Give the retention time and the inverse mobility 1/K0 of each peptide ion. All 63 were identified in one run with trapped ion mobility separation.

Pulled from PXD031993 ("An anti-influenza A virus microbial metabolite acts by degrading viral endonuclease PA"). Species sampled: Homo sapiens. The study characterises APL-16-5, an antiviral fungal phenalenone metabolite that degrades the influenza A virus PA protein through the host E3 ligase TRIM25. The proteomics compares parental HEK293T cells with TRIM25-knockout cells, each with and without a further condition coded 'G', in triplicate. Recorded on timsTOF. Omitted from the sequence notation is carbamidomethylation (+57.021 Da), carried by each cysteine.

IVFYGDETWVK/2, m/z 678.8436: 57.5 min, 1/K0 0.994
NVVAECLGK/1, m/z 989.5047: 20.7 min, 1/K0 1.156
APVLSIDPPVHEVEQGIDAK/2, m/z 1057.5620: 55.9 min, 1/K0 1.282
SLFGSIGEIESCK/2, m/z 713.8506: 59.0 min, 1/K0 0.997
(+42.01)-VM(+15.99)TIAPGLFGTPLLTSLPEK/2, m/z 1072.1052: 87.6 min, 1/K0 1.229
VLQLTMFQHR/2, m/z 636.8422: 47.6 min, 1/K0 0.982
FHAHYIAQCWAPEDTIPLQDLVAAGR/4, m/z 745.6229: 70.8 min, 1/K0 0.945
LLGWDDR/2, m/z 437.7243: 41.4 min, 1/K0 0.804
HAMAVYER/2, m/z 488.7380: 9.8 min, 1/K0 0.861
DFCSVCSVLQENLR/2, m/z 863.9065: 67.0 min, 1/K0 1.089
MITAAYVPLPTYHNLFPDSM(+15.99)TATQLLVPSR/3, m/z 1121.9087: 82.3 min, 1/K0 1.109
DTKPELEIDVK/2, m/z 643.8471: 33.5 min, 1/K0 0.935
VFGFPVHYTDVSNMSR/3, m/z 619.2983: 56.4 min, 1/K0 0.841
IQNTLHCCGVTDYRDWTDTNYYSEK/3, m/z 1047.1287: 44.0 min, 1/K0 1.078
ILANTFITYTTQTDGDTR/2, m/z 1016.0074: 57.5 min, 1/K0 1.187
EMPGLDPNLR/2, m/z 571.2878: 40.8 min, 1/K0 0.907
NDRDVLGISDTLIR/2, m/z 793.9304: 53.7 min, 1/K0 1.075
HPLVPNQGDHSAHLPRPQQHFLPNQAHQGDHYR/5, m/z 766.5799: 21.8 min, 1/K0 1.052
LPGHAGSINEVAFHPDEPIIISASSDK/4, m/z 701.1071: 53.7 min, 1/K0 0.957
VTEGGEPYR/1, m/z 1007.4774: 9.2 min, 1/K0 1.144
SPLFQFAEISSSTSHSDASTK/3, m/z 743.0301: 55.2 min, 1/K0 1.020
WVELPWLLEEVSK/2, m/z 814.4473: 88.4 min, 1/K0 1.055
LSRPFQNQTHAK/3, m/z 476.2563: 7.9 min, 1/K0 0.805
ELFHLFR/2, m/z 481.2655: 52.8 min, 1/K0 0.851
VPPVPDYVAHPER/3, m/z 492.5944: 32.1 min, 1/K0 0.845
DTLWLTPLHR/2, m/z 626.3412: 55.7 min, 1/K0 0.941
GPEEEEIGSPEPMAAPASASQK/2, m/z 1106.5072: 33.2 min, 1/K0 1.195
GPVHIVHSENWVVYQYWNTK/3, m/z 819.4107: 54.4 min, 1/K0 1.063
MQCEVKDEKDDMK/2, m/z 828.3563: 7.5 min, 1/K0 1.047
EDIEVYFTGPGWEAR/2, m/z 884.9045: 68.8 min, 1/K0 1.114
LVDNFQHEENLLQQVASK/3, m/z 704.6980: 57.0 min, 1/K0 0.903
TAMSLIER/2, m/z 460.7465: 32.0 min, 1/K0 0.809
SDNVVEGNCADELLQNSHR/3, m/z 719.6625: 35.5 min, 1/K0 0.960
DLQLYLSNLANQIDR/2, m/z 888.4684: 83.3 min, 1/K0 1.125
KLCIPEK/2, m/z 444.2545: 14.2 min, 1/K0 0.795
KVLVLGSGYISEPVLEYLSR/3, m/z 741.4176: 78.7 min, 1/K0 0.939
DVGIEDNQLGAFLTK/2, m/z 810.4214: 69.1 min, 1/K0 1.073
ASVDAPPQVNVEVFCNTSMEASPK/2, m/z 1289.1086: 59.9 min, 1/K0 1.328
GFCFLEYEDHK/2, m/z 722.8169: 48.2 min, 1/K0 1.017
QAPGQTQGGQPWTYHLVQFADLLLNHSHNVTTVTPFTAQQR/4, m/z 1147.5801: 86.0 min, 1/K0 1.216
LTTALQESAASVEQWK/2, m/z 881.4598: 52.6 min, 1/K0 1.115
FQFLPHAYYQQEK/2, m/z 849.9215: 45.5 min, 1/K0 1.107
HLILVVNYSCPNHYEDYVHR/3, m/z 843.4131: 44.9 min, 1/K0 1.027
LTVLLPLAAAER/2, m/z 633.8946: 72.2 min, 1/K0 0.923
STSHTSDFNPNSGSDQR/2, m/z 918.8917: 8.2 min, 1/K0 1.073
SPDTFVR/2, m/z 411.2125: 16.7 min, 1/K0 0.782
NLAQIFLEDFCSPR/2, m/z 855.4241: 84.8 min, 1/K0 1.091
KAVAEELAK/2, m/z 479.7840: 9.0 min, 1/K0 0.860
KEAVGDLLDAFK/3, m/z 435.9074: 57.6 min, 1/K0 0.770
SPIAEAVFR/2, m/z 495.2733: 41.3 min, 1/K0 0.822
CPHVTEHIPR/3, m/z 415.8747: 10.0 min, 1/K0 0.775
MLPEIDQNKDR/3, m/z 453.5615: 21.2 min, 1/K0 0.786
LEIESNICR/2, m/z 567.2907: 29.0 min, 1/K0 0.895
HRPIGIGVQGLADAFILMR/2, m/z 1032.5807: 76.8 min, 1/K0 1.223
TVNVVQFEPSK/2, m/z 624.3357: 37.9 min, 1/K0 0.922
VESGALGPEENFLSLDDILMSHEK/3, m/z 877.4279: 81.2 min, 1/K0 1.091
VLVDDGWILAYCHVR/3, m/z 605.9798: 67.5 min, 1/K0 0.916
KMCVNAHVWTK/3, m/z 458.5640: 17.7 min, 1/K0 0.813
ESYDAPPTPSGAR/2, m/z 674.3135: 17.3 min, 1/K0 0.948
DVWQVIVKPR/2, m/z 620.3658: 51.0 min, 1/K0 0.979
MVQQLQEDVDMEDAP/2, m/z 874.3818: 51.8 min, 1/K0 1.118
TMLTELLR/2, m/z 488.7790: 61.4 min, 1/K0 0.850
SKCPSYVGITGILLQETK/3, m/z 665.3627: 63.9 min, 1/K0 0.980